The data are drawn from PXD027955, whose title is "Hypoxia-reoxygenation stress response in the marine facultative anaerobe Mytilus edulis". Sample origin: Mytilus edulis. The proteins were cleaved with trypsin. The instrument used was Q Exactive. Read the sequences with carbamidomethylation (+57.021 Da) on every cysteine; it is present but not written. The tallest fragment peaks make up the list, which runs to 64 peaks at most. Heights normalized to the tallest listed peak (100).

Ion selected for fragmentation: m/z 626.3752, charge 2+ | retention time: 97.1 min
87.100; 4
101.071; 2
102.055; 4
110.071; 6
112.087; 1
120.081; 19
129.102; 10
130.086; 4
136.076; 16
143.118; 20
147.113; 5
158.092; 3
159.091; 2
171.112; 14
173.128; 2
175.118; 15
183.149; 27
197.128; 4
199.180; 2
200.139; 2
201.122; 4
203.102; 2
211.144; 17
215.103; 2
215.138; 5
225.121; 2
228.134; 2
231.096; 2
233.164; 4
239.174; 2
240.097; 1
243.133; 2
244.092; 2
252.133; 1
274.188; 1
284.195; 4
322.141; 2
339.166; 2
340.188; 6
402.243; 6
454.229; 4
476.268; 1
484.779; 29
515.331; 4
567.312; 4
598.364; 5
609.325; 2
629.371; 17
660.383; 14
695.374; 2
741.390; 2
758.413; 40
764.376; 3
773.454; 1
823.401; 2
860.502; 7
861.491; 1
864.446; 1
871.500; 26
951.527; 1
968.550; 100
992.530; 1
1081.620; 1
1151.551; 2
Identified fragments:
101.071	immonium Q
102.055	immonium E
112.087	immonium R-NH3
143.118	a2
158.092	y1-NH3
171.112	b2
175.118	y1
183.149	internal IP-CO
200.139	internal NI-CO
211.144	internal IP
215.138	internal LE-CO
225.121	internal LE-H2O
228.134	internal NI
243.133	internal LE
244.092	internal EN
274.188	y2
284.195	b3
340.188	internal PLE
402.243	y3
454.229	internal PLEN
476.268	y8-NH3²⁺
484.779	y8²⁺
515.331	y4
567.312	internal PLENI
629.371	y5
695.374	internal PLENIQ
741.390	y6-NH3
758.413	y6
871.500	y7
951.527	y8-NH3
968.550	y8
1081.620	y9
Proposed peptides:
#1 GIIPLENIQVR - 99%
Calculated monoisotopic mass: 1250.7347 Da | Mass error: +0.9 ppm | Intensity explained: 73% | Protein's organism: Mytilus edulis | Precursor neutral mass: 1250.736 Da | Order taken from the database: G1-I2